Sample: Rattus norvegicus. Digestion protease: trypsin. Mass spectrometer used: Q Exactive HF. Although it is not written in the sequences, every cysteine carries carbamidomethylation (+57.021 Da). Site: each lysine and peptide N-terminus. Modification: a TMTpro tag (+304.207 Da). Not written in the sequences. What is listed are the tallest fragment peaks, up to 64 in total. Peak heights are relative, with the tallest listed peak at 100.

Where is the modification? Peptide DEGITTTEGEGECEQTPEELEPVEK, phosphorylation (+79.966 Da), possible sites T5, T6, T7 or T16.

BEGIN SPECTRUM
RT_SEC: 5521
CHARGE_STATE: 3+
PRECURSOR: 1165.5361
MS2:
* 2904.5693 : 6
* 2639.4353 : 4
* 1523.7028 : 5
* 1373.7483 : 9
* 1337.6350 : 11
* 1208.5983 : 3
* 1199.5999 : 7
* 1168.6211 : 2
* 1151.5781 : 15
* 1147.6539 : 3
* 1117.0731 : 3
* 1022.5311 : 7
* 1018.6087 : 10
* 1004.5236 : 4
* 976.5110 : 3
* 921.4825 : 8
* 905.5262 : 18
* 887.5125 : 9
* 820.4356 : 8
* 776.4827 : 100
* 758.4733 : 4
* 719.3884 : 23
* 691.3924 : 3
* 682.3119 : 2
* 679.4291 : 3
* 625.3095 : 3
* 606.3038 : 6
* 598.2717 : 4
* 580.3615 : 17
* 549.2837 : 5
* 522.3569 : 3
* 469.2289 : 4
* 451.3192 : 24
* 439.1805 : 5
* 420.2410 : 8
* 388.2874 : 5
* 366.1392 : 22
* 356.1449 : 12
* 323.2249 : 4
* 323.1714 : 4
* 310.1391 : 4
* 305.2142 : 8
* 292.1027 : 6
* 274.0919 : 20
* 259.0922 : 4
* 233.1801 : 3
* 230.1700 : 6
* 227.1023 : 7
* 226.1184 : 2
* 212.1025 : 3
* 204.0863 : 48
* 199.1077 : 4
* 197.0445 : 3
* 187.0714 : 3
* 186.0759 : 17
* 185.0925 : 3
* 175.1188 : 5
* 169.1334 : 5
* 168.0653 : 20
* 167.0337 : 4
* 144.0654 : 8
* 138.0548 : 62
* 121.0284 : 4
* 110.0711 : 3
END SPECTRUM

b7 at 1022.5311, b8 at 1151.5781 and b10 at 1337.6350 will fit T16 but will not fit T7. The modification must be on T16, not on T6, to fit b6 at 921.4825, b8 at 1151.5781 and b10 at 1337.6350. Evidence: b5 at 820.4356, b8 at 1151.5781 and b10 at 1337.6350. Fits T16. Does not fit T5. The modification is placed on T16, which gives DEGITTTEGEGECEQT(ph)PEELEPVEK.

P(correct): 99%
Matched peaks: {"776.4827": "y4", "451.3192": "y1", "719.3884": "b4", "905.5262": "y5", "580.3615": "y2", "1151.5781": "b8", "356.1449": "internal PEE", "1337.6350": "b10", "1018.6087": "y6", "1373.7483": "y9", "887.5125": "y5-18", "305.2142": "tag ion", "820.4356": "b5", "921.4825": "b6", "420.2410": "b1", "1022.5311": "b7", "227.1023": "internal PE", "606.3038": "b3", "1523.7028": "b12", "549.2837": "b2", "259.0922": "internal EE", "199.1077": "internal PE-28", "469.2289": "internal PEEL", "758.4733": "y4-18", "598.2717": "internal PEELE", "1004.5236": "b7-18", "679.4291": "y3", "691.3924": "a4", "1208.5983": "b9", "187.0714": "internal EG", "1147.6539": "y7"}